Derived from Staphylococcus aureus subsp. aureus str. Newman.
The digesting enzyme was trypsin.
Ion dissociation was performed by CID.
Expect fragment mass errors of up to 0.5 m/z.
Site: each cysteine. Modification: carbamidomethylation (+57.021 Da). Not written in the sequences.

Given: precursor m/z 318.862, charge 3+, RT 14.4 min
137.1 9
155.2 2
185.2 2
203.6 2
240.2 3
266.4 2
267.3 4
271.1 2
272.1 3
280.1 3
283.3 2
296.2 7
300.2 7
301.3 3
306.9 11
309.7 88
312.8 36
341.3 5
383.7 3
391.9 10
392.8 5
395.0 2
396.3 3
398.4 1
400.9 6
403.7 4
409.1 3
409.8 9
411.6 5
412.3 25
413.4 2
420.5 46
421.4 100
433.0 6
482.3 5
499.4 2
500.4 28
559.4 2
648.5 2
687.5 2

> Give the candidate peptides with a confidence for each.
IGK[Label:13C(6)15N(2)]DHIQK[Label:13C(6)15N(2)] (almost certain)

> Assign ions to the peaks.
137.1  y1-H2O
155.2  y1
267.3  y4^2+
280.1  b5^2+
283.3  y2
306.9  b3
312.8  parent-H2O^3+
391.9  b7-H2O^2+
396.3  y3
400.9  b7^2+
412.3  y7-H2O^2+
421.4  y7^2+
559.4  b5
648.5  y5